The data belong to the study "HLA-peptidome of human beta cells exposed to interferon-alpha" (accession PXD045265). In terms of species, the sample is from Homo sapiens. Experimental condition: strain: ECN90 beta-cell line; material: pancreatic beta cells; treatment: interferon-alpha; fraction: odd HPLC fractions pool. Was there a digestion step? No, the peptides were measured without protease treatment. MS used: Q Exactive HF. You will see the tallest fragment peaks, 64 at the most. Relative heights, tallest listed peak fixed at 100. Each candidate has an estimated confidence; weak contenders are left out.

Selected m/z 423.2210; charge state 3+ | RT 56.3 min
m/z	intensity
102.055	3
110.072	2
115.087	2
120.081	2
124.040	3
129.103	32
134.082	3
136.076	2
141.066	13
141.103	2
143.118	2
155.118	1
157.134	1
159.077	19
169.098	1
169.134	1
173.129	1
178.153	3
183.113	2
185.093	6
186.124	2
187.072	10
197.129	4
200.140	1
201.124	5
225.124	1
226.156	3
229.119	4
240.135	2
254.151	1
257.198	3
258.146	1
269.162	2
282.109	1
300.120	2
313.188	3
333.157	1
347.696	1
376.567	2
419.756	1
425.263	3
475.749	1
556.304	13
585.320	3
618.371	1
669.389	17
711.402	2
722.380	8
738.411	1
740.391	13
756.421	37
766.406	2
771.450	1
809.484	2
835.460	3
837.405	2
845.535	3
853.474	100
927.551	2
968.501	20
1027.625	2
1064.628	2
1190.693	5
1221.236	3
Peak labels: y7 = 853.474 | y6 = 756.421 | y8 = 968.501 | a2 = 159.077 | y5 = 669.389 | y4 = 556.304 | b2 = 187.072 | int(PSLMRH) = 722.380 | int(PS) = 185.093 | int(SL) = 201.124 | int(ID) = 229.119 | imm E = 102.055 | y7-H2O = 835.460 | y3 = 425.263 | int(PSLMR) = 585.320 | int(SL-H2O) = 183.113 | y2 = 269.162 | int(DPS) = 300.120 | imm H = 110.072 | y8-H2O^2+ = 475.749 | int(DPS-H2O) = 282.109 | int(SL-CO) = 173.129 | y6-H2O = 738.411
Proposed peptides:
1. GEIDPSLMRHL (99%)
Mods: none
Elemental formula: C54H90N16O17S
Calculated mass: 1266.6391 Da
Intensity explained: 66%
Bond coverage: 8 of 10
Species: Homo sapiens
Order not shown by the fragments: G1-E2, H10-L11